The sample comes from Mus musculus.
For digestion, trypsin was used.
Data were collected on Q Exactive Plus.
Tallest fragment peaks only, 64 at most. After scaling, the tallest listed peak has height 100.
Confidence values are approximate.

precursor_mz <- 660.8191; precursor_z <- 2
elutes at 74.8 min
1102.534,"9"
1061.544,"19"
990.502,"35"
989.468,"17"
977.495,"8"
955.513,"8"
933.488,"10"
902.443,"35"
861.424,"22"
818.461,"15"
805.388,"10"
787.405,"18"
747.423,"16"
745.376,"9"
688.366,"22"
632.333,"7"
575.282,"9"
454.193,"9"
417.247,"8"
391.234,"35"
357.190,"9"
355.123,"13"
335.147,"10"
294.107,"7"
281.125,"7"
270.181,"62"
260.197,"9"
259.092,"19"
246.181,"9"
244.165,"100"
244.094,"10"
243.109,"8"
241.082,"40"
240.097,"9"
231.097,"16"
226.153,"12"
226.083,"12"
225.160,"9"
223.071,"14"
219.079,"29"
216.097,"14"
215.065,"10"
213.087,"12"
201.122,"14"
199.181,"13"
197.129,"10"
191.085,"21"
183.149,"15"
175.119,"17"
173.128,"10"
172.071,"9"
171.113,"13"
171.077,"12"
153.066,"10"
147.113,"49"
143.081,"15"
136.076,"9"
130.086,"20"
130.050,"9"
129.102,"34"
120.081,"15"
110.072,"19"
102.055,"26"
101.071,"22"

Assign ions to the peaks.
147.113	y1
260.197	y2
805.388	y8
902.443	y9
989.468	y10
219.079	b2
129.102	y1-H2O
130.086	y1-NH3
191.085	a2

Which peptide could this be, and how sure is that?
SMLSPSGSC[Carbamidomethyl]GPIK
Estimated probability: 0.99